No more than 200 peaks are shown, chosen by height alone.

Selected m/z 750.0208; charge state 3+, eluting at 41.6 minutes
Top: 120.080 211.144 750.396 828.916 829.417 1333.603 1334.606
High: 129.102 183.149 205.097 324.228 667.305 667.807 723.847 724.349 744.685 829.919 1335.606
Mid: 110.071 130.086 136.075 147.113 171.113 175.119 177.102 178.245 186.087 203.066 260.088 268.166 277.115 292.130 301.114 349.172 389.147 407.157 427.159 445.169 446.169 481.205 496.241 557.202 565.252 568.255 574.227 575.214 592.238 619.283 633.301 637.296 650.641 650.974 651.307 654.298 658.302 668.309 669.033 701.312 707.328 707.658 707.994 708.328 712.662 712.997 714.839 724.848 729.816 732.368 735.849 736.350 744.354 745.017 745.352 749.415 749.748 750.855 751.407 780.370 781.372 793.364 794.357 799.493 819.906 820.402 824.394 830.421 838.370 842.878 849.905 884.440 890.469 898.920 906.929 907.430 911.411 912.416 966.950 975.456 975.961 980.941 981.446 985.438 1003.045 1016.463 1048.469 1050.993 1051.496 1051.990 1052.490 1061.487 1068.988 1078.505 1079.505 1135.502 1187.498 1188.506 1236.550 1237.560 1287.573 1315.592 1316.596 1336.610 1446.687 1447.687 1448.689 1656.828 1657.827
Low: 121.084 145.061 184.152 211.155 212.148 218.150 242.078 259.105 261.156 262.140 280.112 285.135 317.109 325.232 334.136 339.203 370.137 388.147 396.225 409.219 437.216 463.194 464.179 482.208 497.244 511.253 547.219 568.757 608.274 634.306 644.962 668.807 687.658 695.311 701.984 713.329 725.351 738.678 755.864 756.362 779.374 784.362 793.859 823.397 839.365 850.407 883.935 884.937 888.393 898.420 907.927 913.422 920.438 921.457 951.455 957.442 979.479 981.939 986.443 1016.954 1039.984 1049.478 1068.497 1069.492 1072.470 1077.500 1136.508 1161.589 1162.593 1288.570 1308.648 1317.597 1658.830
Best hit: FGSDGQPILPTSHMFHFSDK 0.99
Mods: none
Formula: C102H146N26O30S
Share of listed intensity explained: 64%
Fragment matches: y1 +K (147.113); y2 +D (262.140); y3 +S (349.172); y4 +F (496.241); y5 +H (633.301); y6 +F (780.370); y7 +M (911.411); y8 +H (1048.469); y9 +S (1135.502); y9++ (568.255); y10 +T (1236.550); y11 +P (1333.603); y11++ (667.305); y12 +L (1446.687); y12++ (723.847); y14 +PI (1656.828); y14++ (828.916); y16++ +GQ (921.457); y19++ +GSD (1050.993); b2 +FG (205.097); b3 +S (292.130); b4 +D (407.157); b5 +G (464.179); b6 +Q (592.238); y1-H2O (129.102); y1-NH3 (130.086); y11-H2O (1315.592); y11-H2O++ (658.302); y12-H2O++ (714.839); y14-H2O++ (819.906); y15-H2O++ (883.935); y15-NH3++ (884.440); b4-H2O (389.147); b6-H2O (574.227); b6-NH3 (575.214); b8-H2O (784.362); a2 (177.102); precursor-NH3+++ (744.354); internal-GS (145.061); internal-PI-CO (183.149); internal-GQ (186.087); internal-SD (203.066); internal-PI (211.144); internal-GSD-H2O (242.078); internal-GSD (260.088); internal-FH (285.135); internal-DGQ (301.114); internal-GSDG (317.109); internal-PIL (324.228); internal-QPI (339.203); internal-SDGQ (388.147); internal-GQPI (396.225); internal-PTSHMF (701.312); immonium H (110.071); immonium F (120.080); immonium F isotope (121.084); internal-PI-CO isotope (184.152); internal-PI isotope (212.148); internal-PIL isotope (325.232); y4 isotope (497.244); y9++ isotope (568.757); y5 isotope (634.306); y11++ isotope (667.807); y11++ 2nd isotope (668.309); y11++ 3rd isotope (668.807); y12++ isotope (724.349); y12++ 2nd isotope (724.848); y12++ 3rd isotope (725.351); precursor-NH3+++ isotope (744.685); precursor-NH3+++ 2nd isotope (745.017); precursor-NH3+++ 3rd isotope (745.352); y6 isotope (781.372); y14-H2O++ isotope (820.402); y14++ isotope (829.417); y14++ 2nd isotope (829.919); y14++ 3rd isotope (830.421); y15-NH3++ isotope (884.937); y7 isotope (912.416); y7 2nd isotope (913.422); y8 isotope (1049.478); y19++ isotope (1051.496); y19++ 2nd isotope (1051.990); y19++ 3rd isotope (1052.490); y9 isotope (1136.508); y10 isotope (1237.560); y11-H2O isotope (1316.596); y11-H2O 2nd isotope (1317.597); y11 isotope (1334.606); y11 2nd isotope (1335.606); y11 3rd isotope (1336.610); y12 isotope (1447.687); y12 2nd isotope (1448.689); y14 isotope (1657.827); y14 2nd isotope (1658.830)

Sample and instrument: Source species: Prevotella intermedia ATCC 25611 = DSM 20706. Recorded for this sample: strain: ATCC 25611. Digestion of the proteins employed trypsin. Instrument | Orbitrap Fusion Lumos.